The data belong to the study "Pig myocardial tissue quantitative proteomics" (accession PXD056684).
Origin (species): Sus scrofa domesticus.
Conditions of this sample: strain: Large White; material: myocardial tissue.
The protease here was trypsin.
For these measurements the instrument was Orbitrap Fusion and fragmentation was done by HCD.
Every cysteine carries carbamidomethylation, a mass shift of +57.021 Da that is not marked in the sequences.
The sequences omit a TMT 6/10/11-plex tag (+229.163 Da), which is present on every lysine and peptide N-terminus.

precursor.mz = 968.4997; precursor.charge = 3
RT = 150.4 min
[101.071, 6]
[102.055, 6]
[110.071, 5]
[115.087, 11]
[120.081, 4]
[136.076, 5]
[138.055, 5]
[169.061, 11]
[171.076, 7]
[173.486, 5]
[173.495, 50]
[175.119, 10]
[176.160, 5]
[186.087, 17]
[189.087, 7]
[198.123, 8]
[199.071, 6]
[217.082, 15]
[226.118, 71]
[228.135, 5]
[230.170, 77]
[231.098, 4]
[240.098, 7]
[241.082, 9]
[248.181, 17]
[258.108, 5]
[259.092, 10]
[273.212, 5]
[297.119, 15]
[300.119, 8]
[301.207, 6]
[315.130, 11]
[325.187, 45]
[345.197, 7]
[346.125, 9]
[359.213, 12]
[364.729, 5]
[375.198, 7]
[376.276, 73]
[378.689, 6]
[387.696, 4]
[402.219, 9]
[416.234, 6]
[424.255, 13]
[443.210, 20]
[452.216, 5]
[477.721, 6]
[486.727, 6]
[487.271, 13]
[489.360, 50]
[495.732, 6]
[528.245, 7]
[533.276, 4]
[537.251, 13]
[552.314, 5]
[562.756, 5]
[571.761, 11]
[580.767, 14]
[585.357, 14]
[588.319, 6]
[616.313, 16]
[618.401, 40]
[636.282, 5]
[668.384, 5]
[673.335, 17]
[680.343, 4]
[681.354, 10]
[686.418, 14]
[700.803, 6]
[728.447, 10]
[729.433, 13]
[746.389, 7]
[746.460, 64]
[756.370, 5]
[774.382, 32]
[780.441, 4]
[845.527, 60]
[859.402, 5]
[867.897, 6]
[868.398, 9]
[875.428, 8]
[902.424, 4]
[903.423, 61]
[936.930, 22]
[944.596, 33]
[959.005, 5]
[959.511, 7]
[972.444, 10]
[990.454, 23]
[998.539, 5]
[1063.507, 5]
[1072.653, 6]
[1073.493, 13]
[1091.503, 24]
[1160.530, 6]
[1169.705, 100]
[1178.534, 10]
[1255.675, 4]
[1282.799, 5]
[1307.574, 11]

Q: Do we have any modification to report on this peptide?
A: No reportable modification.

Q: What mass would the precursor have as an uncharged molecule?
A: The m/z less the proton mass (1.00728), all multiplied by 3, is 2902.477 Da.

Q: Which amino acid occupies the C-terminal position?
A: Lysine, written K.

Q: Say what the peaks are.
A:
376.276 y1 +K
489.360 y2 +L
618.401 y3 +E
746.460 y4 +Q
845.527 y5 +V
944.596 y6 +V
1072.653 y7 +Q
1169.705 y8 +P
585.357 y8++
1282.799 y9 +L
359.213 b1 +E
487.271 b2 +Q
616.313 b3 +E
673.335 b4 +G
774.382 b5 +T
903.423 b6 +E
990.454 b7 +S
1091.503 b8 +T
1178.534 b9 +S
1307.574 b10 +E
728.447 y4-H2O
729.433 y4-NH3
364.729 y4-H2O++
756.370 b5-H2O
972.444 b7-H2O
1073.493 b8-H2O
1160.530 b9-H2O
588.319 a3
746.389 a5
875.428 a6
1063.507 a8
171.076 internal ST-H2O
186.087 internal GQ
189.087 internal ST
198.123 internal PQ-CO
199.071 internal ES-H2O
217.082 internal ES
226.118 internal PQ
228.135 internal QV
231.098 internal TE
240.098 internal QE-H2O
241.082 internal EE-H2O
258.108 internal QE
259.092 internal EE
297.119 internal QEG-H2O
315.130 internal QEG
325.187 internal PQV
346.125 internal SEE
424.255 internal PQVV
552.314 internal PQVVQ
681.354 internal PQVVQE
101.071 imm. Q
102.055 imm. E
230.170 intact tag

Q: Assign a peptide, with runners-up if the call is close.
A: EQEGTESTSEEGQLPQVVQELK
How sure: 99%

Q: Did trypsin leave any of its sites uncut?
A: None.